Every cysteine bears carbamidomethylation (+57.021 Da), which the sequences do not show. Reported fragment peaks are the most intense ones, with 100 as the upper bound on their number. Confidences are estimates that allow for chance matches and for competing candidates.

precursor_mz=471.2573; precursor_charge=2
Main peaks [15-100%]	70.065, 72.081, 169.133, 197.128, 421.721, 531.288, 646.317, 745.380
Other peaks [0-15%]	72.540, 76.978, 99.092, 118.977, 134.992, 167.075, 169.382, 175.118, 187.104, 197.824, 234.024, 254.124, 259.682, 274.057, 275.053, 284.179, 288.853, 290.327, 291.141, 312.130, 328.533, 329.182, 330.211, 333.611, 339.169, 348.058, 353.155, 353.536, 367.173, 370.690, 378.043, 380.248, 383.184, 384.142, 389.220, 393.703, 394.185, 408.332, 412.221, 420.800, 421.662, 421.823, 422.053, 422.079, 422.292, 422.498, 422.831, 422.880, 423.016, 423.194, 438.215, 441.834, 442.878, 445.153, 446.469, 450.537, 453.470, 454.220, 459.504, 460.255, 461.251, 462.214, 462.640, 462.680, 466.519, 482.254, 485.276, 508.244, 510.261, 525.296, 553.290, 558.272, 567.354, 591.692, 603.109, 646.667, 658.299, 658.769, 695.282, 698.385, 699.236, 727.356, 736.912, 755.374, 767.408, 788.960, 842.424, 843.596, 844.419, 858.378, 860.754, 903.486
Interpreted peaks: {"imm(P)": 70.065, "imm(V)": 72.081, "a2": 169.133, "y1": 175.118, "b2": 197.128, "y3": 389.220, "y8(2+)": 421.721, "y4": 460.255, "b5": 482.254, "y5": 531.288, "b6": 553.290, "y6": 646.317, "y7": 745.380, "b8": 767.408, "y8": 842.424}
Likeliest peptide: VPVDAAVDR, secure
Formula: C40H68N12O14 | Error: +2.4 ppm | Bonds covered: 7 of 8 | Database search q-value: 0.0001

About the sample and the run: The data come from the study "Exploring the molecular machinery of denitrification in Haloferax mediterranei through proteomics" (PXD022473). Sample source (organism): Haloferax mediterranei ATCC 33500. Experimental condition: strain: R-4 (ATCC 33500); material: membrane fraction (detergent micelles); genotype: wild type; treatment: anaerobic with 50 mM nitrate (denitrifying); time: 6 days anaerobic incubation; medium: 20% salt water with 0.5% yeast extract; extract: Triton X-100 solubilised membrane proteins; method: reversed-phase peptide LC, positive ESI QTOF, Auto MS/MS. Digest: trypsin. The fragments were produced by CID.